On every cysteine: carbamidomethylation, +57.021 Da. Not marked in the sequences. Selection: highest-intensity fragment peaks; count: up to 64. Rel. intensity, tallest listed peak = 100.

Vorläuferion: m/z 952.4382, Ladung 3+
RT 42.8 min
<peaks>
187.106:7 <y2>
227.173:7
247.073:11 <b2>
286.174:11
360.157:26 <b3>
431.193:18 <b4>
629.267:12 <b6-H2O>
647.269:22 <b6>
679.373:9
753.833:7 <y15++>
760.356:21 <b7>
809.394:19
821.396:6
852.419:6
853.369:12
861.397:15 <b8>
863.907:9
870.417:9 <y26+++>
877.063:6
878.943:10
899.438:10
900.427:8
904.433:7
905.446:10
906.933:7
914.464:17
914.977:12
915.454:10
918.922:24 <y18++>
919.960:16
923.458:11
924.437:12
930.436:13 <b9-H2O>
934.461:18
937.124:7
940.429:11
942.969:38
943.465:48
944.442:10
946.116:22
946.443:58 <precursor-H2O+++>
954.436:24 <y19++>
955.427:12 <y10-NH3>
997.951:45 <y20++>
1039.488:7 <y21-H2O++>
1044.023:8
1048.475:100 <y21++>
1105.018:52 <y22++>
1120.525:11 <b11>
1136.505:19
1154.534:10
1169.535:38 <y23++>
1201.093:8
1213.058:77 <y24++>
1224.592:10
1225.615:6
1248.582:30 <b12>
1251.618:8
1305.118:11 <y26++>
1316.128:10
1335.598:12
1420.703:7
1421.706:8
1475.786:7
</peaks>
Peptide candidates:
1. MDLASEITSATQTSSLCSSGRGHAGYPA (90%)
PTMs: only the fixed ones; Precursor error: +2.3 ppm; Explained intensity: 57%; Precursor neutral mass: 2854.293 Da

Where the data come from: Experimental condition: run type: standard. The data were collected using HCD fragmentation. Source: synthetic peptides.